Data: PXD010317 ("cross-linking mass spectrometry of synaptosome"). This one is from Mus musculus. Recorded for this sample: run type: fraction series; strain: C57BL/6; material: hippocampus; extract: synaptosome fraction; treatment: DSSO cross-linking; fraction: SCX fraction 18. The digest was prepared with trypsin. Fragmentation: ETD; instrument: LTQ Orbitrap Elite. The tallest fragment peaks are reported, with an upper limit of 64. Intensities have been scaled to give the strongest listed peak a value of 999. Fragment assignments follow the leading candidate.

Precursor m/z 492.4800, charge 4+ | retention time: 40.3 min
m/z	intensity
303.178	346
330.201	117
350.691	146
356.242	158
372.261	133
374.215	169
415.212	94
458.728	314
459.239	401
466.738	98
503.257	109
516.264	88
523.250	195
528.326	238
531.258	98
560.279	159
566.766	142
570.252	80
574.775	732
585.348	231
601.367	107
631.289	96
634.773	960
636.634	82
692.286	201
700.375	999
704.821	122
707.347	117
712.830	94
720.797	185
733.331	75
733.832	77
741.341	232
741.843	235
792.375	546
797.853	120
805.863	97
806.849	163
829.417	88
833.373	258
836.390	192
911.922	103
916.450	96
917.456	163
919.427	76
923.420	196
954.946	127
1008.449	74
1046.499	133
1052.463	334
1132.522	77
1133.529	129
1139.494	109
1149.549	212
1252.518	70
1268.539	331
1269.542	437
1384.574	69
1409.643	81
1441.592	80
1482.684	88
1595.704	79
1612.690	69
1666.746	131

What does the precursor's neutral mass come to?
The neutral mass is 1965.891 Da, from (m/z − 1.00728) × 4.

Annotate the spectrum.
z7	700.375
c11++	634.773
c11 M+1	1269.542
c2	303.178
c9	1052.463
c11	1268.539
z9++	458.728
z16++	833.373
z5	528.326
z6	585.348
c12++	692.286
c8	923.420
z10++	523.250
c7	836.390
c13++	720.797
c3	374.215
z9+H	917.456
c5	560.279
z3	356.242
z7++	350.691
z11++	566.766
y3	372.261
z10+H	1046.499
z16+H	1666.746
z11+H	1133.529
z13++	704.821
z15++	797.853
c6	707.347
c10	1139.494
c4	503.257
y6	601.367
z12++	631.289
z9	916.450
z8++	415.212
z8	829.417
z13+H	1409.643
c10++	570.252
z15+H	1595.704
z11	1132.522
z14++ M+1	733.832
z14++	733.331

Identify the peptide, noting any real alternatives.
{"ERAEGFESESEDGATKPK": "99%"}

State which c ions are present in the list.
c2, c3, c4, c5, c6, c7, c8, c9, c10, c11, c12 and c13.

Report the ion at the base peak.
m/z 700.375 is labelled z7, which refers to the last 7 residues (DGATKPK), charge 1+.

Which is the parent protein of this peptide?
Ankyrin-2 (Ank2, Q8C8R3), residues 3372 to 3389.

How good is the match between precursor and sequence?
The computed m/z is 492.4802; the error is therefore -0.3 ppm.